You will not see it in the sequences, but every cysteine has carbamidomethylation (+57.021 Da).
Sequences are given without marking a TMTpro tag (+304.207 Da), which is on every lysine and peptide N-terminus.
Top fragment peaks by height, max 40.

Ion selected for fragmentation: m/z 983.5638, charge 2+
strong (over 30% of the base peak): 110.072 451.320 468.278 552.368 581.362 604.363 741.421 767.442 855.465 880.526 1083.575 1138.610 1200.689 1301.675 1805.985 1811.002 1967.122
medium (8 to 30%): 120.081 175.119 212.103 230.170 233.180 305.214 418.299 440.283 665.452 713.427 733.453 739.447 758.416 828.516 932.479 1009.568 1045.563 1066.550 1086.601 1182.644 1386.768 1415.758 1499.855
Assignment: YLWIEEYLTK [0.99]
PTMs: only the fixed ones
Calculated mass: 1965.1108 Da
Precursor error: +1.1 ppm
Intensity explained: 44%
Bond coverage: 9 of 9
Explained peaks:
mz,ion
581.362,b2
468.278,b1
767.442,b3
552.368,y2
741.421,y9-NH3(2+)
451.320,y1
1138.610,b6
880.526,b4
1301.675,b7
305.214,intact tag
1086.601,y6
1009.568,b5
828.516,y4
665.452,y3
440.283,a1
739.447,a3

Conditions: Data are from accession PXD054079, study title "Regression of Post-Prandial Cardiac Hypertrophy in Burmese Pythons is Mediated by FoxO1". Sample source (organism): Python bivittatus. Experimental condition: material: heart ventricle tissue; mixed: pooled feeding timepoints (TMT multiplex). Digestion enzyme: trypsin. The data come from Q Exactive HF-X. Charge deconvolution was applied to those fragments whose charge was readable.